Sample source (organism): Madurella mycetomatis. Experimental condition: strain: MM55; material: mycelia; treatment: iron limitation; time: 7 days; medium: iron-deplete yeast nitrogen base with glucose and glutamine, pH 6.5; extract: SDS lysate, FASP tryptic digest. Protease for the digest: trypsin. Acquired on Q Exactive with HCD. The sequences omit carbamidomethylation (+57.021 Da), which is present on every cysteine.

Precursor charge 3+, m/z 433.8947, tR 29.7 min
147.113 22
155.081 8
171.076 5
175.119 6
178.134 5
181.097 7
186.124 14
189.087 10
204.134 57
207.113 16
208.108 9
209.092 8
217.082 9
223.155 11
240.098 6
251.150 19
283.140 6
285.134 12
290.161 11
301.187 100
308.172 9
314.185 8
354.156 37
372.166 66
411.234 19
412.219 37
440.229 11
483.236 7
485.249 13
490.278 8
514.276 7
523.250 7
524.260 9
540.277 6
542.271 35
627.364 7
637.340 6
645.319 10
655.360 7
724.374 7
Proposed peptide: SFHLGLSEQPGK (0.99)
Modified residues: none
Molecular formula: C58H90N16O18
Calculated mass: 1298.6619 Da
Error: +0.3 ppm
Share of listed intensity explained: 85%
Bonds covered: 7 of 11
Species: Madurella mycetomatis
Measured neutral mass: 1298.662 Da
Peak annotations: 147.113 y1, 155.081 int. PG, 186.124 y2-H2O, 189.087 int. SE-CO, 204.134 y2, 207.113 a2, 217.082 int. SE, 223.155 int. HL-CO, 251.150 int. HL, 283.140 int. QPG, 285.134 int. FH, 301.187 y3, 308.172 int. HLG, 354.156 b3-H2O, 372.166 b3, 411.234 y4-H2O, 412.219 y4-NH3, 485.249 b4, 514.276 a5, 524.260 b5-H2O, 540.277 y5-H2O, 542.271 b5, 627.364 a6, 637.340 b6-H2O, 645.319 y6, 655.360 b6, 724.374 b7-H2O